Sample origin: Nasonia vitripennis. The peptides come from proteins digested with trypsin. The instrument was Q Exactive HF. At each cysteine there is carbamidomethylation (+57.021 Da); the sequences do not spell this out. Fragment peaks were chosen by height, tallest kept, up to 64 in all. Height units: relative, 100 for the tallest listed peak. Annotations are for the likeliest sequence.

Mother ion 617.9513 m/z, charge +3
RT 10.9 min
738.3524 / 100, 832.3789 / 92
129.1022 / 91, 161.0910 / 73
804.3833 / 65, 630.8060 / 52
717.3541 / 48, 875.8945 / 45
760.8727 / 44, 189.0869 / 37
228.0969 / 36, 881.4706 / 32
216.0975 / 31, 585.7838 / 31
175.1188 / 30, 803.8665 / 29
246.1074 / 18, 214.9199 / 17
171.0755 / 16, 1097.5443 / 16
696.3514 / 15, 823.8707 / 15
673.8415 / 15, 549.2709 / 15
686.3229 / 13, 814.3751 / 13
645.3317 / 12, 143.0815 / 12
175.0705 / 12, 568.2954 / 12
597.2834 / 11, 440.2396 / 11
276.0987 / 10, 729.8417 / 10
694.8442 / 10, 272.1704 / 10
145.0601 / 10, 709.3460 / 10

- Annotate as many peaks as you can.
  175.12 y1 +R | 440.24 y3 +QH | 568.30 y4 +Q | 696.35 y5 +Q | 881.47 y7 +GK | 1097.54 y9 +SE | 549.27 y9^2 | 630.81 y10^2 +Y | 694.84 y11^2 +Q | 738.35 y12^2 +S | 803.87 y13^2 +M | 832.38 y14^2 +G | 875.89 y15^2 +S | 189.09 b2 +TS | 246.11 b3 +G | 686.32 y11-17^2 | 729.84 y12-17^2 | 823.87 y14-17^2 | 171.08 b2-18 | 228.10 b3-18 | 161.09 a2 | 145.06 int SG | 216.10 int SQ | 276.10 int SGM

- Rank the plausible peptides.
  TSGMSQYSEGKQQQHR
Assignment confidence: almost certain, 99%

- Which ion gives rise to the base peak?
  Assignment for m/z 738.3524: y12^2, i.e. the last 12 residues (SQYSEGKQQQHR), charge 2+.

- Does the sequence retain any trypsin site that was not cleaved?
  The peptide has 1, after K11.